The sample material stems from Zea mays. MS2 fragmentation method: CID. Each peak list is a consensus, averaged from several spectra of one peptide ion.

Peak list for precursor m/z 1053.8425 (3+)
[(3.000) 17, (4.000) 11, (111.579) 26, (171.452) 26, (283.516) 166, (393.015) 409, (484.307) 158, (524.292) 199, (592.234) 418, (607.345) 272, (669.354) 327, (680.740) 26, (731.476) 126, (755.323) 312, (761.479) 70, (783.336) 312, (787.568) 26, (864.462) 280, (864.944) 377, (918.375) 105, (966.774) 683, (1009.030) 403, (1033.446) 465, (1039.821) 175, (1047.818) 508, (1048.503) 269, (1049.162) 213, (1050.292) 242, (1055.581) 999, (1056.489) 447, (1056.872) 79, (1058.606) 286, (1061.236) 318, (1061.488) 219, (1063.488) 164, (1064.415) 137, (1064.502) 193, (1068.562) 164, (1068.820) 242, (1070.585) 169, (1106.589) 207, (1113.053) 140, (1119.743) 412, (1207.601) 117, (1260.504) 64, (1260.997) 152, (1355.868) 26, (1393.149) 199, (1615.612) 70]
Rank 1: VYDYDVYNDLGDPDKNPAHQRPVLGGNK
ID confidence: toss-up, 60%
Lower-ranked matches: something else (toss-up, 40%)
What each peak is: 755.323 = b6; 864.462 = y16 2+; 918.375 = b7; 1047.818 = prec-H2O 3+; 1113.053 = y21-NH3 2+; 1260.504 = b10; 1393.149 = b24 2+